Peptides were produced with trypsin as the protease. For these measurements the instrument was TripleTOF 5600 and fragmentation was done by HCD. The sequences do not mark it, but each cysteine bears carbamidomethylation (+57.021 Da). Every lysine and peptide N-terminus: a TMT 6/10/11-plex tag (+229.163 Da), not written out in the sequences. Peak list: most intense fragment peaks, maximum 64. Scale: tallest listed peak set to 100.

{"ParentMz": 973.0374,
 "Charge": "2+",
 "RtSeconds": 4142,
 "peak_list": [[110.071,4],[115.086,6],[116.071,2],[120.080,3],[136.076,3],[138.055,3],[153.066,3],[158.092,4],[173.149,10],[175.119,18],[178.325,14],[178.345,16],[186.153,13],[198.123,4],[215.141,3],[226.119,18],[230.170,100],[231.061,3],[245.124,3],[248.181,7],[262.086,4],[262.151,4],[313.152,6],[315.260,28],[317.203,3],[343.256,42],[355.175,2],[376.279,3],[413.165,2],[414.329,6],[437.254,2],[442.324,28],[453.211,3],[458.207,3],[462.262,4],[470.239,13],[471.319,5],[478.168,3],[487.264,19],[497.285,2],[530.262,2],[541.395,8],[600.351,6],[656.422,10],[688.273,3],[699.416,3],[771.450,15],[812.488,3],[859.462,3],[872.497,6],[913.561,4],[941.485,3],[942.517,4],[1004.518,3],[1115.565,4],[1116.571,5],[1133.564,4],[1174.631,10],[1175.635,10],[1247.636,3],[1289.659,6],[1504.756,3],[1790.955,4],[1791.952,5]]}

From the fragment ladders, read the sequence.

The precursor at m/z 973.0374, charge 2+, has a neutral mass of 1944.060 Da.

y ions, from the C-terminus, starting at water plus a proton (19.018):
y1 175.119: +156.101 = R
y2 262.151: +87.032 = S
y4 487.264: +225.113 = possibly P + Q (order not shown)
y5 600.351: +113.087 = L/I
y6 699.416: +99.065 = V
y8 913.561: +214.145 = possibly L/I + T (order not shown)
y10 1174.631: +261.070 = possibly C(+57.02) + T, or M(+15.99) + N (order not shown)
y11 1289.659: +115.028 = D
Subtract the last y ion from the whole peptide (MH+): 655.41 = an unassigned stretch

b-ion ladder, read starting at the N-terminus, from a single proton (1.007):
b1 343.256: +342.249 = L/I with the terminal +229.16
b2 442.324: +99.068 = V
b3 541.395: +99.071 = V
b4 656.422: +115.027 = D
b5 771.450: +115.028 = D
b6 872.497: +101.047 = T
b8 1133.564: +261.067 = possibly C(+57.02) + T, or M(+15.99) + N (order not shown)

The complement of y 913.561 lies 160.02 from b 872.497: C(+57.02)
The complement of y 913.561 lies 101.05 from b 1133.564: T
The complement of y 699.416 lies 113.09 from b 1133.564: L/I

Putting the steps together: LVVDDTCTLVL{225.113}SR. This is not a full sequence. L stands for leucine or isoleucine, which have the same mass.

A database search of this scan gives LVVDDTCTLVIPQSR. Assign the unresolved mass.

PQ accounts for the 225.113 gap (calc. 225.111).
The peptide's calculated mass is 1944.055 Da.

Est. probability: 0.99
Peaks accounted for:
230.170	cleaved tag
343.256	b(1)
315.260	a(1)
442.324	b(2)
487.264	y(4)
175.119	y(1)
226.119	internal PQ
771.450	b(5)
470.239	y(4)-NH3
1175.635	y(10) M+1
1174.631	y(10)
656.422	b(4)
541.395	b(3)
600.351	y(5)
872.497	b(6)
1289.659	y(11)
313.152	internal PQS
414.329	a(2)
1116.571	b(8)-H2O M+1
158.092	y(1)-NH3
198.123	internal PQ-CO
1115.565	b(8)-H2O
1133.564	b(8)
262.086	internal TC
262.151	y(2)
913.561	y(8)
231.061	internal DD
245.124	y(2)-NH3
215.141	internal TL
699.416	y(6)